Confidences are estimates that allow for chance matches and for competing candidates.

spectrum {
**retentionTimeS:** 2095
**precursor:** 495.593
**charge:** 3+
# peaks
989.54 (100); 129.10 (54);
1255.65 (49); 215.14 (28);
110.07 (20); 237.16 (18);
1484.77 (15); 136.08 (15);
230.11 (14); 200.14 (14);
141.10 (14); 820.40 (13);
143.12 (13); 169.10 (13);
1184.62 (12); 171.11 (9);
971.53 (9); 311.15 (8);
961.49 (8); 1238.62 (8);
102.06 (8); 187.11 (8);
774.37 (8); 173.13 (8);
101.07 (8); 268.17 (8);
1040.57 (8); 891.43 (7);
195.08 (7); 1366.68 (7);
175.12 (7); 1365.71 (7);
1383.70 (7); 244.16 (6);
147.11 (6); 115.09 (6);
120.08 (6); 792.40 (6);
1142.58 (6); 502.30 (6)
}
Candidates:
- TQAGSHMAAKGKANL (prob. 90%)
Modified residues: none
Cleavages seen: 5 of 14
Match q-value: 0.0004
From protein: Catalase (Cat, P24270)
Protein positions: 513-527
Species: Mus musculus
Order taken from the database: G4-S5, H6-K10, G11-L15
Peak annotations:
* 1255.65 = y13
* 110.07 = H immonium
* 230.11 = b2
* 1184.62 = y12
* 1238.62 = y13-17
* 101.07 = Q immonium
* 1040.57 = y10
* 1366.68 = y14-17
* 1365.71 = y14-18
* 1383.70 = y14
* 502.30 = y5

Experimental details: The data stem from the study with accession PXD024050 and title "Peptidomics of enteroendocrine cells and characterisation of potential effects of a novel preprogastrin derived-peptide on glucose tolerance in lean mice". Species of origin: Mus musculus. Keep in mind that nobody digested this sample with a protease before measuring it. MS/MS acquired on Q Exactive.